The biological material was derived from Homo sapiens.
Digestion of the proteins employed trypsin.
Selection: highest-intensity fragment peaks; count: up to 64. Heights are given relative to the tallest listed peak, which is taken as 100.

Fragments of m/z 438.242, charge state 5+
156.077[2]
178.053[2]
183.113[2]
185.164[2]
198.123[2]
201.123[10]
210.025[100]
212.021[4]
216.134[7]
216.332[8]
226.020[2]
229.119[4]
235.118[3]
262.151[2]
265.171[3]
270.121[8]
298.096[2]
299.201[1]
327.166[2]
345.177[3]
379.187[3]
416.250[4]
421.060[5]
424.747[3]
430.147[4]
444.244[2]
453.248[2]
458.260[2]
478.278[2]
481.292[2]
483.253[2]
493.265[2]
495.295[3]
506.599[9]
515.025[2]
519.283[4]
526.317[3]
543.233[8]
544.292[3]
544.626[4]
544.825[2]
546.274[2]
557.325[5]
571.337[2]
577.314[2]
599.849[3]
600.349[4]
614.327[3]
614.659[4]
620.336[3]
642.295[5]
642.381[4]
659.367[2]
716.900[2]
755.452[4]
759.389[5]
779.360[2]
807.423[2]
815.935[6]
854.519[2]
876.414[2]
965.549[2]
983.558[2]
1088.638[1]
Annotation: 201.12 (b2) | 506.60 (y13³⁺) | 270.12 (y2) | 543.23 (y4) | 815.94 (y14²⁺) | 759.39 (y13²⁺) | 557.33 (b5) | 430.15 (y3) | 544.63 (y14³⁺ isotope) | 544.29 (y14³⁺) | 526.32 (b10²⁺) | 345.18 (internal-SKE) | 458.26 (b4) | 876.41 (y7) | 779.36 (y6) | 183.11 (b2-H2O) | 444.24 (internal-SKEV) | 577.31 (y15³⁺) | 327.17 (internal-SKE-H2O) | 807.42 (y14-NH3²⁺)
Suggested sequence: ISKEVLAGRPLFPHVLC[+57.0215]HN (firm)
Modified residues: carbamidomethylation on C17; Formula: C99H159N29O25S; Theoretical neutral mass: 2186.1783 Da; Cleavages seen: 10 of 18; Peptide ends: one end was not made by the enzyme